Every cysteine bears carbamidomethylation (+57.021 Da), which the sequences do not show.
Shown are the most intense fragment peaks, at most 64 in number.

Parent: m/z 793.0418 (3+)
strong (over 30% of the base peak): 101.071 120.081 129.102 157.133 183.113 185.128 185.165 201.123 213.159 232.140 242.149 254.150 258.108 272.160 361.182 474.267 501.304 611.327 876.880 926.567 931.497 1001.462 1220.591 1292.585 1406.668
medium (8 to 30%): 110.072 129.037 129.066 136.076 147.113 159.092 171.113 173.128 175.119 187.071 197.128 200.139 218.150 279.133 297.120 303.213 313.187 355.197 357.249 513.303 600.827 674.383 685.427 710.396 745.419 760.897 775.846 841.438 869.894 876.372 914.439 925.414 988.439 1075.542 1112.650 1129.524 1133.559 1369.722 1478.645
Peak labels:
y1: 175.119
y2: 232.140
y3: 361.182
y4: 474.267
y5: 611.327
y6: 710.396
y7: 841.438
y8: 1001.462
y9: 1129.524
y10: 1292.585
y12: 1478.645
y15 2+: 876.372
b2: 201.123
b3: 272.160
b5: 513.303
y17-NH3 2+: 988.439
b2-H2O: 183.113
b3-H2O: 254.150
a2: 173.128
int. AG: 129.066
int. AL-CO: 157.133
int. AL: 185.128
int. DA: 187.071
int. LQ: 242.149
int. AGE: 258.108
int. ALQ: 313.187
imm(Q): 101.071
imm(H): 110.072
imm(Y): 136.076
Leading candidate: ISALQLSDAGEYQCMVHLEGR, probability 90%
PTMs: only the fixed ones | Calculated monoisotopic mass: 2376.1202 Da | Intensity explained: 54% | Bond coverage: 15 of 20 | From protein: Tyrosine-protein kinase receptor UFO (Axl, Q00993) | Location: 98-118 | Organism: Mus musculus | Observed mass: 2376.104 Da | Order not shown by the fragments: I1-S2, L4-Q5, S7-A9, G10-E11

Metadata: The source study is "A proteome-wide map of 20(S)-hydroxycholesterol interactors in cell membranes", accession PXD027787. Biological source: Mus musculus. Experimental condition: strain: NIH3T3; material: cell lysate; extract: biotinylated 20(S)-hydroxycholesterol probe pulldown. The proteins underwent trypsin digestion. Precursors were fragmented using HCD.